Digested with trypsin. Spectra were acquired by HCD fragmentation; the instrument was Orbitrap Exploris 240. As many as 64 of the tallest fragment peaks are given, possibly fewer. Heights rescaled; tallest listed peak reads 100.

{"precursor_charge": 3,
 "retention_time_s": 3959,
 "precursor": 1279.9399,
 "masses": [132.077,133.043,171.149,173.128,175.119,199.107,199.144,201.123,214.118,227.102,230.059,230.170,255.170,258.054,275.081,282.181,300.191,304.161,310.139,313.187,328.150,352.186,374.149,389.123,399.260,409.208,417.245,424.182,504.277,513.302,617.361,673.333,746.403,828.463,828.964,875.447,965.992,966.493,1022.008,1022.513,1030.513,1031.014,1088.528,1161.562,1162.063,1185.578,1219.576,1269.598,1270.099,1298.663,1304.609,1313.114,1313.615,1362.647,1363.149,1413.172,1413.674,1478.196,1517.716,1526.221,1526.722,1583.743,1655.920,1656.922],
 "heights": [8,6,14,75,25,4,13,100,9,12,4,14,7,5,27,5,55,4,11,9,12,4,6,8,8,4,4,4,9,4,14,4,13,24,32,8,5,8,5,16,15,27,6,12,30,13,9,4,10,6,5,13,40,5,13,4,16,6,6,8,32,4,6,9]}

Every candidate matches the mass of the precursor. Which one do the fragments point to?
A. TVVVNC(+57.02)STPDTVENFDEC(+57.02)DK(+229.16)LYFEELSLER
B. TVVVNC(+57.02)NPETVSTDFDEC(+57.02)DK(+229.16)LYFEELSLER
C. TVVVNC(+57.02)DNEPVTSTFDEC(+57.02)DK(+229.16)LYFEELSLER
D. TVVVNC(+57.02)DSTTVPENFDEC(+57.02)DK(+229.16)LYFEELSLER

Option: B; peptide: TVVVNC(+57.02)NPETVSTDFDEC(+57.02)DK(+229.16)LYFEELSLER. Matching the b and y ions to the spectrum gives 20 for A, 25 for B, 20 for C and 20 for D.

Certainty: 99%
Peak annotations:
133.043	imm(C(cam))
171.149	internal-VV-CO
173.128	a2
175.119	y1
199.107	internal-PE-CO
199.144	internal-VV
201.123	b2
214.118	internal-VN
227.102	internal-PE
230.170	intact tag
275.081	internal-NC(+57.02)
282.181	b3-H2O
300.191	b3
304.161	y2
310.139	internal-PET-H2O
313.187	internal-VVN
328.150	internal-PET
374.149	internal-VNC(+57.02)
389.123	internal-NC(+57.02)N
399.260	b4
417.245	y3
504.277	y4
513.302	b5
617.361	y5
673.333	b6
746.403	y6
828.463	y11(2+)
828.964	y11(2+) M+1
875.447	y7
965.992	y13(2+)
966.493	y13(2+) M+1
1022.008	y14-NH3(2+)
1022.513	y8
1030.513	y14(2+)
1031.014	y14(2+) M+1
1161.562	y16(2+)
1162.063	y16(2+) M+1
1185.578	y9
1269.598	y18(2+)
1270.099	y18(2+) M+1
1298.663	y10
1304.609	y19-NH3(2+)
1313.114	y19(2+)
1313.615	y19(2+) M+1
1362.647	y20(2+)
1363.149	y20(2+) M+1
1413.172	y21(2+)
1517.716	y23-NH3(2+)
1526.221	y23(2+)
1655.920	y11
1656.922	y11 M+1